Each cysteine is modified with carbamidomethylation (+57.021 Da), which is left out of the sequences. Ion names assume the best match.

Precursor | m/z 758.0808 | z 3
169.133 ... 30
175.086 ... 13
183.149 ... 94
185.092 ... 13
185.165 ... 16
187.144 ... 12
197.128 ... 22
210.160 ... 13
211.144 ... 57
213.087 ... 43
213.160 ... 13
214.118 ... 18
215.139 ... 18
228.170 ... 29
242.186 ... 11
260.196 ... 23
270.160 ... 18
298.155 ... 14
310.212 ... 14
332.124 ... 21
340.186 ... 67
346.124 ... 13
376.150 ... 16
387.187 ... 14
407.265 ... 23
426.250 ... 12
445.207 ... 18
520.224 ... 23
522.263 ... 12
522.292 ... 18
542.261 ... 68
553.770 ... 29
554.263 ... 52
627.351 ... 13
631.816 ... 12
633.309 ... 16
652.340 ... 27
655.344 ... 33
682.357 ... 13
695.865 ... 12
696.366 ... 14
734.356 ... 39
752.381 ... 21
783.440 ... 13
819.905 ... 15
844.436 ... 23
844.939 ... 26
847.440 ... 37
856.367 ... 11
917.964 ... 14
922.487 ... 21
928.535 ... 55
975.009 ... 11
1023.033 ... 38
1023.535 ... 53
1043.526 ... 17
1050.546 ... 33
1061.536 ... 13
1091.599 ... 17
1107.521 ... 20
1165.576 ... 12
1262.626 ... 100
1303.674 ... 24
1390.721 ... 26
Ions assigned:
mz,ion
260.196,y2+
407.265,y3+
522.292,y4+
752.381,y6+
922.487,y8+
1050.546,y10+
1165.576,y11+
1262.626,y12+
631.816,y12++
1390.721,y13+
695.865,y13++
917.964,y16++
1023.033,y18++
682.357,y18+++
228.170,b2+
242.186,y2-H2O+
844.436,y15-H2O++
210.160,b2-H2O+
211.144,b2-NH3+
310.212,internal VPL
340.186,internal PLE
346.124,internal TED
445.207,internal LEW(ox)
542.261,internal PLEW(ox)
655.344,internal PLEW(ox)I
783.440,internal PLEW(ox)IK
696.366,y13++ iso1
844.939,y15-H2O++ iso1
1023.535,y18++ iso1
Possible peptides:
1. KVPLEW(ox)IKPDGAGLTEDFIK | more likely than not, 70%
Observed mass: 2271.221 Da

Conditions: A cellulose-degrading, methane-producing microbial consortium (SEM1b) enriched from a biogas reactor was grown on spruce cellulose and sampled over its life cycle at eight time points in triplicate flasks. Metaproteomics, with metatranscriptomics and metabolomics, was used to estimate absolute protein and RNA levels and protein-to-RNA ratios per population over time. Experimental condition: organism: SEM1b microbial consortium (Ruminiclostridium thermocellum, Coprothermobacter proteolyticus, Methanothermobacter thermautotrophicus and others); material: cells from culture; medium: spruce cellulose medium; time: 13 h. Digestion was done with trypsin. Mass spectrometer: Q Exactive. Fragmentation method: HCD.